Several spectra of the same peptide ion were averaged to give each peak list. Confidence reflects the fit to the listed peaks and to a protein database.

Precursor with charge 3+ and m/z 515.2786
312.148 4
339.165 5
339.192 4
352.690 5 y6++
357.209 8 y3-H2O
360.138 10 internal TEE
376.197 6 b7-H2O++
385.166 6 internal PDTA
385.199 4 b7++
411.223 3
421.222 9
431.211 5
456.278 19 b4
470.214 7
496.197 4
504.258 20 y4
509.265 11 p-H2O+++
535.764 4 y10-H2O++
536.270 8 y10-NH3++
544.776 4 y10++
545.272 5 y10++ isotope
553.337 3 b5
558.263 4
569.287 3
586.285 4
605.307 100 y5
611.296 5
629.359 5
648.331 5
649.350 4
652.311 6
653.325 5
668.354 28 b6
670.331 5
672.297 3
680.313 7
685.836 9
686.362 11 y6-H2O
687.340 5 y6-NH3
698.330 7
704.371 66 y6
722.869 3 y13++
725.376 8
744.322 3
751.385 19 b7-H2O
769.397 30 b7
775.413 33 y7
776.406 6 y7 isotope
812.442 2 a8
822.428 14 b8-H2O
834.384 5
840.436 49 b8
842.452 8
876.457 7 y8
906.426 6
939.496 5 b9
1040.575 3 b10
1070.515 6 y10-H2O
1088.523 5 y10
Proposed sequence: VKVEPDTAVTEEVK [99%]
Molecular formula: C67H114N16O25
Matched intensity: 78%
Bond coverage: 8 of 13

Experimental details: Organism: Zea mays. MS2 fragmentation method: CID.